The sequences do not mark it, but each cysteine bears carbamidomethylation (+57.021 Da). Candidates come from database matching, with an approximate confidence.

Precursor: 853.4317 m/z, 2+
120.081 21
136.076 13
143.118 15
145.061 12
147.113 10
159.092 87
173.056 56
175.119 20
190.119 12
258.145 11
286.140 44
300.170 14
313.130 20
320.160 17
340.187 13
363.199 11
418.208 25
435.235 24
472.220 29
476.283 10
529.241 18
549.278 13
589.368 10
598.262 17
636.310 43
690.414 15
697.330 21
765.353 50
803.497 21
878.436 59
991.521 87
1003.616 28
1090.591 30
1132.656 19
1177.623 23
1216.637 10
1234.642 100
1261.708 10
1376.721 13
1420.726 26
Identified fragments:
175.119: y1
435.235: y3
549.278: y4
636.310: y5
765.353: y6
878.436: y7
991.521: y8
1090.591: y9
1177.623: y10
1234.642: y11
1420.726: y12
173.056: b1
286.140: b2
472.220: b3
529.241: b4
418.208: y3-17
1216.637: y11-18
598.262: b5-18
697.330: b6-18
145.061: a1
258.145: a2
300.170: internal-LW
136.076: immonium Y
159.092: immonium W
Candidate sequences:
1. (+43.01)-ELWGSVLLESNPYR (0.99)
Mods: carbamylation on the N-terminus
Formula: C77H116N20O24
Monoisotopic mass: 1704.8471 Da
Matched intensity: 77%
Backbone bonds with an ion: 12 of 13
From protein: Clathrin heavy chain 1 (CLTC, Q00610)
Taxon: Homo sapiens

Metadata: The sample was taken from Homo sapiens. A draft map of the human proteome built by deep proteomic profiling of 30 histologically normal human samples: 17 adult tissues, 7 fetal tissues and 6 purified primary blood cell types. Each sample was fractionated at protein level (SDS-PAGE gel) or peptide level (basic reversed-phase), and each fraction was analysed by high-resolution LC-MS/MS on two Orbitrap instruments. Recorded for this sample: clinical group: histologically normal; time: adult; material: CD4+ T cells; extract: basic reversed-phase peptide fractionation; method: basic reversed-phase fractionation, LTQ Orbitrap Elite; fraction: 15. Peptides were fragmented with HCD.